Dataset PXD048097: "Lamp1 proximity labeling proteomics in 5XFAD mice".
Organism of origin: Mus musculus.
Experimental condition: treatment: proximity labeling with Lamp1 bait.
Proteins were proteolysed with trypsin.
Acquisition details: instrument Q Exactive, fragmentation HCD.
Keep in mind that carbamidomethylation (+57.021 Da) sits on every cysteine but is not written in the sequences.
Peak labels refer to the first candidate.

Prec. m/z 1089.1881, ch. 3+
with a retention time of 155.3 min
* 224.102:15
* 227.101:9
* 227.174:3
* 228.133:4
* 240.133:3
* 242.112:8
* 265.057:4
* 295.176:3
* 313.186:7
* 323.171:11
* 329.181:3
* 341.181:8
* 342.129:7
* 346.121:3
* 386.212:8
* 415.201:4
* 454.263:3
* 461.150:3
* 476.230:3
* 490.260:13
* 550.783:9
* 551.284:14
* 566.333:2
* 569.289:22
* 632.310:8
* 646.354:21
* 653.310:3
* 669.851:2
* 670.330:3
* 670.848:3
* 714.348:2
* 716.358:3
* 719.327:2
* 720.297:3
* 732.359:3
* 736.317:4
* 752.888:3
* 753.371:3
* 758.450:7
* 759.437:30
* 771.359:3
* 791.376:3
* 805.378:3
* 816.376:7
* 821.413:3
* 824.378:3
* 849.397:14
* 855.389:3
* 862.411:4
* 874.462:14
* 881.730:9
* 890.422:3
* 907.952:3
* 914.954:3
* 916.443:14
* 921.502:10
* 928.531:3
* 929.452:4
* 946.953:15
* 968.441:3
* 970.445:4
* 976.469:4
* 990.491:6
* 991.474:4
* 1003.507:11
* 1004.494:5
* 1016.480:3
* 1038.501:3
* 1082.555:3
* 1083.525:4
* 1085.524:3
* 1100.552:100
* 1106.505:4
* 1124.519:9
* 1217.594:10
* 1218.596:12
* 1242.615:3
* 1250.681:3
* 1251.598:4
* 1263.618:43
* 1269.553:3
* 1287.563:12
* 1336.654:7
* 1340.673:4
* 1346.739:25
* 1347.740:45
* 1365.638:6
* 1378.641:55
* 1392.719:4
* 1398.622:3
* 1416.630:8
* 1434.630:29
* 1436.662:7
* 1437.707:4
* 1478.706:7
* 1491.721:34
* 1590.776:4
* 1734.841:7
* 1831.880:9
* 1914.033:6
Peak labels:
mz,ion
490.260,y4
646.354,y6 +GV
759.437,y7 +I
874.462,y8 +D
1003.507,y9 +E
1100.552,y10 +P
550.783,y10++
1263.618,y11 +Y
632.310,y11++
1378.641,y12 +D
1491.721,y13 +I
1590.776,y14 +V
1734.841,y16 +GS
1831.880,y17 +P
916.443,y17++
736.317,b6
849.397,b7 +I
1124.519,b10 +SST
1287.563,b11 +Y
1434.630,b12 +F
1082.555,y10-H2O
907.952,y17-NH3++
1106.505,b10-H2O
1269.553,b11-H2O
1416.630,b12-H2O
1083.525,precursor-NH3+++
224.102,internal PGS-H2O
227.101,internal PE
242.112,internal PGS
341.181,internal PGSV
342.129,internal PED
346.121,internal SEE
454.263,internal PGSVI
461.150,internal DSEE
569.289,internal PGSVID
Proposed sequence: FKDSEEISSTYFPGSVIDYPEDIGVSLDR
Probability correct: 99%
Alternative assignments: none close
Chemical formula: C146H217N33O52; Theoretical neutral mass: 3264.5350 Da; Mass error: +2.3 ppm; Explained intensity: 60%; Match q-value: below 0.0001; Stretches of unproven order: F1-E6, S8-T10, G14-S15, G24-V25, S26-R29